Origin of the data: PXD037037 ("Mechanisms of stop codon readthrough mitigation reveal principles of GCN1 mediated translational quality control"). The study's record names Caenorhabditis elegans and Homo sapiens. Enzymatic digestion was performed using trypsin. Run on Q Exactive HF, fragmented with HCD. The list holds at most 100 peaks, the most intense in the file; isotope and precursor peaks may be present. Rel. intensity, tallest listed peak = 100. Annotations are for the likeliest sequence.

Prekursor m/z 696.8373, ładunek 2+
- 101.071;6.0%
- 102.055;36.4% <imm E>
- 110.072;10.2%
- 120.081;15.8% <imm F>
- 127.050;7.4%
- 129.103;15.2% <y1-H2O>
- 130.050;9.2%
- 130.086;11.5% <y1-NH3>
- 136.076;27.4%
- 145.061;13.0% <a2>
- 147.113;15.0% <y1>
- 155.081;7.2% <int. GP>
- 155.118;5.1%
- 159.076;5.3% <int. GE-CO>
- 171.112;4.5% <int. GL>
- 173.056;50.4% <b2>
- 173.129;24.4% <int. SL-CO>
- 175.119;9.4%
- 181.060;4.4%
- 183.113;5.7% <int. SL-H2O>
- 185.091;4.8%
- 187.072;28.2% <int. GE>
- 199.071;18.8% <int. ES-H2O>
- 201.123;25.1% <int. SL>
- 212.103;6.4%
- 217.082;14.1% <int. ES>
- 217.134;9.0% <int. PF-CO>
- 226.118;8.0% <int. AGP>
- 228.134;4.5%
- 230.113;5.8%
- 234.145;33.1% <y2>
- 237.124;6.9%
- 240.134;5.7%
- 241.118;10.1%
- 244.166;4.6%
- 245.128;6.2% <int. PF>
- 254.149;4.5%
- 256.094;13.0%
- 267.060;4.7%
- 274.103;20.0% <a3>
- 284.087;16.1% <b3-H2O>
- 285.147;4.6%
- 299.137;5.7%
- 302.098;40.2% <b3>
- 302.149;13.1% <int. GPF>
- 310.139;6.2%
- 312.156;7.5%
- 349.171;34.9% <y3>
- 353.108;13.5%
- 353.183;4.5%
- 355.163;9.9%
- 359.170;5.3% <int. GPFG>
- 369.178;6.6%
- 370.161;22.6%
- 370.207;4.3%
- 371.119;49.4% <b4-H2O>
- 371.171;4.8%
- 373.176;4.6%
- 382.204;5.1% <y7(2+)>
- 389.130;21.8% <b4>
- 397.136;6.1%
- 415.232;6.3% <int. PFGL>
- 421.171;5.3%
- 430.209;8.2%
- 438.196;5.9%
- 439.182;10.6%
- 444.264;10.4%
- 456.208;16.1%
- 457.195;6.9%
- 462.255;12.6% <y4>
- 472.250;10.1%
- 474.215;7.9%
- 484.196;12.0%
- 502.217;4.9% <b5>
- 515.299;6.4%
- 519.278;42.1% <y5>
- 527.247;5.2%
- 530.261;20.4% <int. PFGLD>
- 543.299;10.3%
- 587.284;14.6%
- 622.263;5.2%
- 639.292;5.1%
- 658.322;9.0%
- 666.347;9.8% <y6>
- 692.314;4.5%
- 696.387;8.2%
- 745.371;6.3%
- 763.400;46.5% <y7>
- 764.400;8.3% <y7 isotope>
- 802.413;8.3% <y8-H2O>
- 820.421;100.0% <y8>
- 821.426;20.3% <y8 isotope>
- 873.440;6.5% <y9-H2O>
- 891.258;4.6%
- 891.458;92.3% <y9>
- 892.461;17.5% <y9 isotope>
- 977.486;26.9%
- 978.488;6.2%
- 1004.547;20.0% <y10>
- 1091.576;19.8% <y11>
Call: DGESLAGPFGLDSK (confidence 0.99)
PTMs: none | Elemental formula: C60H93N15O23 | Cleavages seen: 12 of 13 | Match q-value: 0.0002 | Protein: Complex I-B14.7 (nduf-11, Q17512) | Protein's organism: Caenorhabditis elegans